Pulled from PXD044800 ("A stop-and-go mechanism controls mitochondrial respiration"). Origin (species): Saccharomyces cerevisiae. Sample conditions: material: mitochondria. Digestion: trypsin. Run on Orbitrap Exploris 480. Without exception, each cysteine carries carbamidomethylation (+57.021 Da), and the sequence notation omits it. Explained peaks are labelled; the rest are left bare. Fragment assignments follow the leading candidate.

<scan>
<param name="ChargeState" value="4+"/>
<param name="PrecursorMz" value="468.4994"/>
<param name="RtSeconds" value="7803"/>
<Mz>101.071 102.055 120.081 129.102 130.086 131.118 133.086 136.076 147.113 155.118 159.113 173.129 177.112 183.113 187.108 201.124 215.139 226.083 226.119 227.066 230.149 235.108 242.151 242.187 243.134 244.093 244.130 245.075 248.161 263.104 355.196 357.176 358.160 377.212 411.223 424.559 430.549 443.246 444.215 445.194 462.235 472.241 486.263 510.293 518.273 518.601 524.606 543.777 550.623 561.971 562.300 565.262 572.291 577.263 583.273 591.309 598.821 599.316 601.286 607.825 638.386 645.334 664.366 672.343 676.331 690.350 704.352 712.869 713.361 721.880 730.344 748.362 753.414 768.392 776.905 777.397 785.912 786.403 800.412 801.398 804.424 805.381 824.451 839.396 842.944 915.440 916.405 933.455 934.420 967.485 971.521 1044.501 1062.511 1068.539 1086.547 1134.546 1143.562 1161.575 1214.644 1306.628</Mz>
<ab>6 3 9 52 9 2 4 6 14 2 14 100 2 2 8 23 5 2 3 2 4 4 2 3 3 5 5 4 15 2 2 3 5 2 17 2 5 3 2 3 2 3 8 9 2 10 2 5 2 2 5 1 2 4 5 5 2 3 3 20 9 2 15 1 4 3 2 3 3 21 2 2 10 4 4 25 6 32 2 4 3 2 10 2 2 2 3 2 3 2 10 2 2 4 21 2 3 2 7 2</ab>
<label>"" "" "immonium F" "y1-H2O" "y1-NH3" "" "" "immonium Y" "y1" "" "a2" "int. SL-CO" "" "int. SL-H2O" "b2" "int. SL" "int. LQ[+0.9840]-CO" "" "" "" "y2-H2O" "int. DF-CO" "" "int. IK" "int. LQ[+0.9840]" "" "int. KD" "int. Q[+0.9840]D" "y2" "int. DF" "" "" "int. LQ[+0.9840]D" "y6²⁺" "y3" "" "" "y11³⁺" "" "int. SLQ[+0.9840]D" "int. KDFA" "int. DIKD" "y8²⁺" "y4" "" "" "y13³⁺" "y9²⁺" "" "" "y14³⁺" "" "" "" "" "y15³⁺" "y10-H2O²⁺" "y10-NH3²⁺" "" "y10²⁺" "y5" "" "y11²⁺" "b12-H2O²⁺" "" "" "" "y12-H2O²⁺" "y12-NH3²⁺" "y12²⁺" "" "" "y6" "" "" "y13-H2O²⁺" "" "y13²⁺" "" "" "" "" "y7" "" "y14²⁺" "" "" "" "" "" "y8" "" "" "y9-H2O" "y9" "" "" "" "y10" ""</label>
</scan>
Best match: VSLQ[+0.9840]DIKDFADKVYTK - strong
Mods: deamidation on Q4; Precursor error: -2.1 ppm; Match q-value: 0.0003; Protein: Cytochrome b-c1 complex subunit 2, mitochondrial (QCR2, P07257); Protein positions: 167-182; Taxon: Saccharomyces cerevisiae; Measured neutral mass: 1869.968 Da; Residues the ladder does not order: none